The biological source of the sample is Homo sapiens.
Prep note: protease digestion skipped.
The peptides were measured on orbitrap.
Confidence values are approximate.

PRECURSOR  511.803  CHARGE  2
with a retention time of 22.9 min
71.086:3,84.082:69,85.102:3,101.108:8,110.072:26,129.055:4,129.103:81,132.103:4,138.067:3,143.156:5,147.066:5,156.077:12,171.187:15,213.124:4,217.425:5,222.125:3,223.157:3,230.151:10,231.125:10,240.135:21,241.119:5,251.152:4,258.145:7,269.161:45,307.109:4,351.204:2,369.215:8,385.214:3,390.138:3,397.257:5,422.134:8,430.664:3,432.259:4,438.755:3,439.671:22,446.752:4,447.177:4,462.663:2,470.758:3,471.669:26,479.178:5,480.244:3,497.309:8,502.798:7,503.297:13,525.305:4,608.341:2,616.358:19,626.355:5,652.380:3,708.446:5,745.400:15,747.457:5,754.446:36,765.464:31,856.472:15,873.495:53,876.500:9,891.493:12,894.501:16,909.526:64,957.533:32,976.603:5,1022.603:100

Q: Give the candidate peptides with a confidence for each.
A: KEGPITKHI (firm, 99%)

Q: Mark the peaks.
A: 132.10 [y1], 269.16 [y2], 397.26 [y3], 708.45 [y6], 765.46 [y7], 894.50 [y8], 258.15 [b2], 525.31 [b5], 626.36 [b6], 754.45 [b7], 891.49 [b8], 251.15 [y2-18], 747.46 [y7-18], 876.50 [y8-18], 438.76 [y8-18^2], 240.14 [b2-18], 241.12 [b2-17], 608.34 [b6-18], 369.22 [b7-17^2], 873.50 [b8-18], 101.11 [a1], 230.15 [a2], 497.31 [a5], 502.80 [precursor-18^2], 503.30 [precursor-17^2], 1022.60 [precursor], 84.08 [Imm-K-17], 110.07 [Imm-H]